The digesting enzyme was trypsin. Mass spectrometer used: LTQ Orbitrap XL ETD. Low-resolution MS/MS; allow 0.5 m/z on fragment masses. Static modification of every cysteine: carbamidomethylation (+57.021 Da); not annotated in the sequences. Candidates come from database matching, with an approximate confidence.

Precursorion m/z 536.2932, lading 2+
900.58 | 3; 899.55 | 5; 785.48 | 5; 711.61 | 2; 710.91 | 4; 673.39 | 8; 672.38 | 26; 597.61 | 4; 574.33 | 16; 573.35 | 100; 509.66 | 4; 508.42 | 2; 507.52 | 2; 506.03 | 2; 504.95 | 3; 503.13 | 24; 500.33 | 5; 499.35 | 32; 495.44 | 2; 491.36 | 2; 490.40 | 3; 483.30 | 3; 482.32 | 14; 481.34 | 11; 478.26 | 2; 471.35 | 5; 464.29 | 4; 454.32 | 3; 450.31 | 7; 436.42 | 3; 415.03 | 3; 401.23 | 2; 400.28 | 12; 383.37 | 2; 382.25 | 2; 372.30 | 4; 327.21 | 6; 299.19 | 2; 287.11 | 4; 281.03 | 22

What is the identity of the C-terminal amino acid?
Arginine, symbol R.

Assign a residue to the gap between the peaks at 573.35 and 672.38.
With a residue mass of 99.07, valine (V) matches the gap of 99.03.

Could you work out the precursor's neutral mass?
Neutral mass: 1070.572 Da; formula: (m/z − 1.00728) × 2.

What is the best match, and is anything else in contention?
TANLVPDSVR
Posterior probability: 99%
Also possible: none close

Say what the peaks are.
372.30 [a4] | 382.25 [b4-H2O] | 400.28 [b4] | 401.23 [b4 13C] | 450.31 [y8 2+] | 471.35 [a5] | 481.34 [b5-H2O] | 482.32 [b5-NH3] | 483.30 [b5-NH3 13C] | 499.35 [b5] | 500.33 [b5 13C] | 573.35 [y5] | 574.33 [y5 13C] | 672.38 [y6] | 673.39 [y6 13C] | 785.48 [y7] | 899.55 [y8] | 900.58 [y8 13C]